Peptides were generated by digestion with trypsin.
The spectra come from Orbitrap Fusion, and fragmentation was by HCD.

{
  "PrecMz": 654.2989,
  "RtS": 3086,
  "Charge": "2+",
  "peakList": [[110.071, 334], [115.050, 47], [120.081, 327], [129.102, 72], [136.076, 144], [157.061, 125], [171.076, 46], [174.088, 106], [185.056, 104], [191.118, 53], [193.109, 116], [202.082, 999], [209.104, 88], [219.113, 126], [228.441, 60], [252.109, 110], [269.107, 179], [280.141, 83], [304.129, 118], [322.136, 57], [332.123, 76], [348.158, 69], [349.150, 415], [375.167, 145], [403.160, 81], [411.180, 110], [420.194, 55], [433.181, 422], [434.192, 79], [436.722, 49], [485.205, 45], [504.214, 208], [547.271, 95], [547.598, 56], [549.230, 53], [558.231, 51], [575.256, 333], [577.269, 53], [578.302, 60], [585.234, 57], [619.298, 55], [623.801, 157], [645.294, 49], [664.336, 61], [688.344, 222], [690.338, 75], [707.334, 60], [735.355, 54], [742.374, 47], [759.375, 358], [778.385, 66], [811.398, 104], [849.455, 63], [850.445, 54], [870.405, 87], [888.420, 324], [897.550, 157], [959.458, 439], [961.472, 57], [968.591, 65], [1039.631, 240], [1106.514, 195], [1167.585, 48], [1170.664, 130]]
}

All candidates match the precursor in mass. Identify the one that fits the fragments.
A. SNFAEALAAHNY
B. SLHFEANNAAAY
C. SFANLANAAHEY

The answer is A, SNFAEALAAHNY.

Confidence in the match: 90%
Identified fragments: [(110.071, "imm H"), (120.081, "imm F"), (136.076, "imm Y"), (174.088, "a2"), (185.056, "b2-17"), (191.118, "internal FA-28"), (202.082, "b2"), (209.104, "internal AH"), (219.113, "internal FA"), (252.109, "internal HN"), (280.141, "internal AAH"), (332.123, "b3-17"), (349.150, "b3"), (403.160, "b4-17"), (433.181, "y3"), (504.214, "y4"), (549.230, "b5"), (558.231, "y5-17"), (575.256, "y5"), (645.294, "prec-18^2"), (688.344, "y6"), (759.375, "y7"), (870.405, "y8-18"), (888.420, "y8"), (959.458, "y9"), (1106.514, "y10")]